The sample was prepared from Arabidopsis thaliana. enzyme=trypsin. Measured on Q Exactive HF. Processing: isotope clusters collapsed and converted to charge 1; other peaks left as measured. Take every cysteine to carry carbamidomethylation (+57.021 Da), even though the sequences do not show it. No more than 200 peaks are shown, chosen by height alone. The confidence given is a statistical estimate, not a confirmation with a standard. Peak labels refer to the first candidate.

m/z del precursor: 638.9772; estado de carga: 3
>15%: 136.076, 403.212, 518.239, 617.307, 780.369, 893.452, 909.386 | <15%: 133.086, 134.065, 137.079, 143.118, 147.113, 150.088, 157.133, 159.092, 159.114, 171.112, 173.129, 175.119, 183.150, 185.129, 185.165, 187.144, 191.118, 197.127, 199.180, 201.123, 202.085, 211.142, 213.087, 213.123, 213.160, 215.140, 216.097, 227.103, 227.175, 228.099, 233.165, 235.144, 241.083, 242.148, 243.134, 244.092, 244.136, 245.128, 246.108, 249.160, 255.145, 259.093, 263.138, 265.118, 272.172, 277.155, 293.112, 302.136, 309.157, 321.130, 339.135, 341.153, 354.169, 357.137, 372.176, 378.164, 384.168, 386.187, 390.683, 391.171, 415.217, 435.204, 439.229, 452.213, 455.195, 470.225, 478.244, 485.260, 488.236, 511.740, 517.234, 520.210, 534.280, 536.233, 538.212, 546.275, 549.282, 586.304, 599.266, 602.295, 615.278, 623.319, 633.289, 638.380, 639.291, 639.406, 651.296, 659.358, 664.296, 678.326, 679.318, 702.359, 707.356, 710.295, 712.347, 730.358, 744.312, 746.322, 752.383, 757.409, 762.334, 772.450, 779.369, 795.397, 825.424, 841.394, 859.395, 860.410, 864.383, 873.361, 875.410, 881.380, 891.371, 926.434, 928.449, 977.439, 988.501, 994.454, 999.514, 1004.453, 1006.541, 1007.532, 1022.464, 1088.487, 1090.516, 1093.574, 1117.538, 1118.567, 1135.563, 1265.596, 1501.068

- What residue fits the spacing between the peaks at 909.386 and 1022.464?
  The spacing of 113.078 matches leucine or isoleucine (L/I), whose residue mass is 113.084.

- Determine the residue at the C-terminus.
  The residue is arginine (R).

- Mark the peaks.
  175.119 (y1); 272.172 (y2); 403.212 (y3); 518.239 (y4); 617.307 (y5); 309.157 (y5^2+); 780.369 (y6); 893.452 (y7); 1006.541 (y8); 293.112 (b2); 538.212 (b5); 651.296 (b6); 909.386 (b8); 1022.464 (b9); 1135.563 (b10); 255.145 (y2-17); 386.187 (y3-17); 1118.567 (y9-17); 520.210 (b5-18); 762.334 (b7-18); 891.371 (b8-18); 1004.453 (b9-18); 1117.538 (b10-18); 265.118 (a2); 187.144 (internal TL-28); 197.127 (internal TL-18); 199.180 (internal LL-28); 215.140 (internal TL); 227.175 (internal LL); 228.099 (internal SGT-18); 235.144 (internal YV-28); 241.083 (internal EE-18); 243.134 (internal LE); 246.108 (internal SGT); 249.160 (internal LY-28); 259.093 (internal EE); 263.138 (internal YV); 277.155 (internal LY); 372.176 (internal LEE); 378.164 (internal YVD); 485.260 (internal LEEL); 136.076 (imm(Y)); 137.079 (imm(Y) isotope); 244.136 (internal LE isotope)

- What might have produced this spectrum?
  YESGTLEELLYVDMPR
Confidence in the match: 99%

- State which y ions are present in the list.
  y1, y2, y3, y4, y5, y6, y7 and y8.

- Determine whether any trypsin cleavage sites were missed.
  Missed sites: 0.

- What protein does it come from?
  Transcriptional corepressor SEUSS (SEU, Q8W234), residues 393 to 408; number of other genes with the same peptide: 5.